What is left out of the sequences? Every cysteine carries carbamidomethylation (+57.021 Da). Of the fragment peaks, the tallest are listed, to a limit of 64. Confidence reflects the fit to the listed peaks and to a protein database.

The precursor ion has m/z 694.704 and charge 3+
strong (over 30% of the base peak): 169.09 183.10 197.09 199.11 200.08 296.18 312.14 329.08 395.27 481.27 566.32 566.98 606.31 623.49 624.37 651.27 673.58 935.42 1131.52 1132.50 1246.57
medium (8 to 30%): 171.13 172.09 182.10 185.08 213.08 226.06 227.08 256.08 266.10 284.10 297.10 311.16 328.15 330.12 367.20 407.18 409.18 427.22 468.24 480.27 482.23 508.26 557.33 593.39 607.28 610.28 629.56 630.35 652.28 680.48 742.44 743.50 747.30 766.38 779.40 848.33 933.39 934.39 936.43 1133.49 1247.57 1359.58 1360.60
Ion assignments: y2 +TK(+8) at 256.08, y4 +PQ at 481.27, y5 +E at 610.28, y6 +H at 747.30, y7 +T at 848.33, y8 +S at 935.42, y8 2+ at 468.24, y10 +PV at 1131.52, y10 2+ at 566.32, y11 +D at 1246.57, y11 2+ at 623.49, y12 +L at 1359.58, y12 2+ at 680.48, y14 2+ +VV at 779.40, b2 +QA at 200.08, b3 +E at 329.08, y3-NH3 at 367.20, y10-H2O 2+ at 557.33, b2-H2O at 182.10, b3-H2O at 311.16, b4-NH3 at 409.18, b5-NH3 at 508.26, b6-H2O at 606.31, a2 at 172.09, y4 iso1 at 482.23, y8 iso1 at 936.43, y10 iso1 at 1132.50, y11 iso1 at 1247.57, y12 iso1 at 1360.60
Best candidate: QAEPVVVLDPVSTHEPQTK(+8)
Assignment confidence: almost certain, 99%
Modifications: a heavy SILAC label on K19 | Formula: C85[13C]6H148N22[15N]2O31 | Calculated mass: 2081.0884 Da | Intensity explained: 51% | Protein match: Shootin-1 (SHTN1, A0MZ66) | Residues: 575-593 | Protein's organism: Homo sapiens | Measured neutral mass: 2081.090 Da

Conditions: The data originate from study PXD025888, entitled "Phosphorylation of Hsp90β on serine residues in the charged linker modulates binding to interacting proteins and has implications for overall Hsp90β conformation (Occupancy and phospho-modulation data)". The sample was obtained from Homo sapiens. Instrument of acquisition: Orbitrap Fusion. Low-resolution MS/MS; allow 0.5 m/z on fragment masses.